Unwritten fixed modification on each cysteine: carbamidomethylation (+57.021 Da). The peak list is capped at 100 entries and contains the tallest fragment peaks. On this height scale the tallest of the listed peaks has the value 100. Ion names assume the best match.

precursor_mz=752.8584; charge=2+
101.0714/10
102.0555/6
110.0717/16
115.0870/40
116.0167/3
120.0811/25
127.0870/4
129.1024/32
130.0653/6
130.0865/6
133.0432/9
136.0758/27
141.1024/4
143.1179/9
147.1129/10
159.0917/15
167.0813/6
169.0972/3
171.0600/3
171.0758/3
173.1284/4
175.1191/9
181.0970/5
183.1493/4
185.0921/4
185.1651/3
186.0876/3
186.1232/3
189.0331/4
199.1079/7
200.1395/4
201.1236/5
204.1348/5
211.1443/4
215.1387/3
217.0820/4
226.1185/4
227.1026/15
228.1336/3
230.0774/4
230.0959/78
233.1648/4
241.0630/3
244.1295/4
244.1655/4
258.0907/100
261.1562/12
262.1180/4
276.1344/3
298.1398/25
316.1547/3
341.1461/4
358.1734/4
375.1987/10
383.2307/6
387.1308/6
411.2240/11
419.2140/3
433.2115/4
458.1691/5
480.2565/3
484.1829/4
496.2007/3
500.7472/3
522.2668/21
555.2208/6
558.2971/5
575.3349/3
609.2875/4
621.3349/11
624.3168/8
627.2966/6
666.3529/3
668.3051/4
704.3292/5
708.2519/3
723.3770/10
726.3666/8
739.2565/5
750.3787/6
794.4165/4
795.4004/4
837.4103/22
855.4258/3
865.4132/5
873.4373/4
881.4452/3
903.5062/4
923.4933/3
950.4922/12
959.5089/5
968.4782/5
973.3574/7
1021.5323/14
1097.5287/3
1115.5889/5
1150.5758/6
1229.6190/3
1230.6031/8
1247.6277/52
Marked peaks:
y1 +K: 147.1129
y2 +N: 261.1562
y3 +N: 375.1987
y4 +F: 522.2668
y5 +V: 621.3349
y6 +E: 750.3787
y7 +S: 837.4103
y8 +I: 950.4922
y9 +A: 1021.5323
y10 +E: 1150.5758
y11 +P: 1247.6277
y11^2+: 624.3168
y12^2+ +C: 704.3292
b2 +PC: 258.0907
b4 +PE: 484.1829
b5 +A: 555.2208
b6 +I: 668.3051
y1-18: 129.1024
y1-17: 130.0865
y2-17: 244.1295
y3-17: 358.1734
y11-18: 1229.6190
y11-17: 1230.6031
a2: 230.0959
int. IS-28: 173.1284
int. PE-28: 199.1079
int. IS: 201.1236
int. SE: 217.0820
int. PE: 227.1026
int. FN: 262.1180
int. PEA: 298.1398
int. CPE: 387.1308
int. PEAI: 411.2240
int. CPEA: 458.1691
int. PEAISE: 627.2966
immonium E: 102.0555
immonium F: 120.0811
immonium C(cam): 133.0432
What it could be:
#1 PCPEAISEVFNNK	firm
PTMs: only the fixed ones | Precursor mass error: -0.4 ppm | Cleavages seen: 12 of 12 | Source protein: CD9 antigen (Cd9, P40240) | Order not fixed by the main ion series: none

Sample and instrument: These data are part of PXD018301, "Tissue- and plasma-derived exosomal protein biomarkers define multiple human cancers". Species in the dataset: Homo sapiens and Mus musculus. Sample conditions: strain: 4T1 (breast cancer cell line); material: exosomes from cell culture supernatant; extract: sequential ultracentrifugation, tryptic digest. Cleaved with trypsin. Tandem mass spectra were obtained by HCD.